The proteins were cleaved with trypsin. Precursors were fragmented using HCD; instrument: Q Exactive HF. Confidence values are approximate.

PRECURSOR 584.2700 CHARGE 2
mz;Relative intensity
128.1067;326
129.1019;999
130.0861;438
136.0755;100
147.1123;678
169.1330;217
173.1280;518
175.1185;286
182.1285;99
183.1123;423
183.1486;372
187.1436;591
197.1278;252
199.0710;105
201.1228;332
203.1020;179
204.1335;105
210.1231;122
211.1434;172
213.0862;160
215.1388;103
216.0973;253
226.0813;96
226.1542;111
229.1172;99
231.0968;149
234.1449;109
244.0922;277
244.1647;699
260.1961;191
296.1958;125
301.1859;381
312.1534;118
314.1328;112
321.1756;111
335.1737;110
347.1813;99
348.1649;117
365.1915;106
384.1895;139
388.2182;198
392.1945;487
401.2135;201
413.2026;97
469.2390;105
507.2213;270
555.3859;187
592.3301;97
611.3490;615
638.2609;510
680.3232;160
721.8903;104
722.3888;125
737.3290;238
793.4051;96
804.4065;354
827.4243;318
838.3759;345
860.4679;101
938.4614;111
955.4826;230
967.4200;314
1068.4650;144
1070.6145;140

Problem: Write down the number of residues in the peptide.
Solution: Number of residues: 10.

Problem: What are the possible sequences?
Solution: NEMIYESPGK
How sure: 99%

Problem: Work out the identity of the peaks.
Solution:
129.1019  y1-H2O
130.0861  y1-NH3
136.0755  immonium Y
147.1123  y1
204.1335  y2
216.0973  a2
226.0813  b2-H2O
244.0922  b2
301.1859  y3
388.2182  y4
680.3232  y6
793.4051  y7

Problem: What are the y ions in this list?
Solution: y1, y2, y3, y4, y6 and y7.

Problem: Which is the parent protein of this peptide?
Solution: Mis18-binding protein 1 (Mis18bp1, Q80WQ8), residues 103 to 112.

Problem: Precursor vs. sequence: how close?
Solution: Calculated m/z 584.2712 implies an error of -2.0 ppm.